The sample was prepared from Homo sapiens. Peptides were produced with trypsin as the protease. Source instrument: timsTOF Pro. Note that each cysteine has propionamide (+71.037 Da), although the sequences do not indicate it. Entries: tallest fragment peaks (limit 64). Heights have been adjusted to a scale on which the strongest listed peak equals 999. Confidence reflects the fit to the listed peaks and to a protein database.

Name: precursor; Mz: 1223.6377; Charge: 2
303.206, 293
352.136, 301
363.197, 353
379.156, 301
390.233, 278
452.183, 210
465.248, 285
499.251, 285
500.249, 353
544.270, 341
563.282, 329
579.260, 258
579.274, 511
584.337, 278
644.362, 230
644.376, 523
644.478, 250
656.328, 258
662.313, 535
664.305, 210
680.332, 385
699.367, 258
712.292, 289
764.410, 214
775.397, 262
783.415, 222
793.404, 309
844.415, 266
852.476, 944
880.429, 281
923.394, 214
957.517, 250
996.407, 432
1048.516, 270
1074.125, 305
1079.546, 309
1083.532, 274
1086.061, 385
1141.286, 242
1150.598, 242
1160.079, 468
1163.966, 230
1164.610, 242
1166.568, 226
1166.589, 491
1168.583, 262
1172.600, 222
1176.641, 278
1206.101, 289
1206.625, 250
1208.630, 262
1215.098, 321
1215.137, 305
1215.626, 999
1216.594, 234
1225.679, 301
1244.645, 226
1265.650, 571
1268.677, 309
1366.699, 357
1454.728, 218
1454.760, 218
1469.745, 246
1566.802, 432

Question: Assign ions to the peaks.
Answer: 303.206 = y3; 579.274 = b5; 644.376 = y6; 662.313 = b6-H2O; 680.332 = b6; 764.410 = y7-NH3; 775.397 = b7-H2O; 793.404 = b7; 852.476 = y8; 880.429 = b8; 1150.598 = b22^2; 1166.589 = y11; 1215.137 = parent-NH3^2; 1265.650 = y12; 1366.699 = y13; 1566.802 = y15

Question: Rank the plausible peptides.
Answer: IYSQSTLSLSTVANEAHNNLGVK (firm, 99%)

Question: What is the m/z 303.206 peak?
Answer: Identity of m/z 303.206: y3 - the last 3 residues (GVK), charge 1+.

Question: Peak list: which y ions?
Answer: y3, y6, y8, y11, y12, y13 and y15.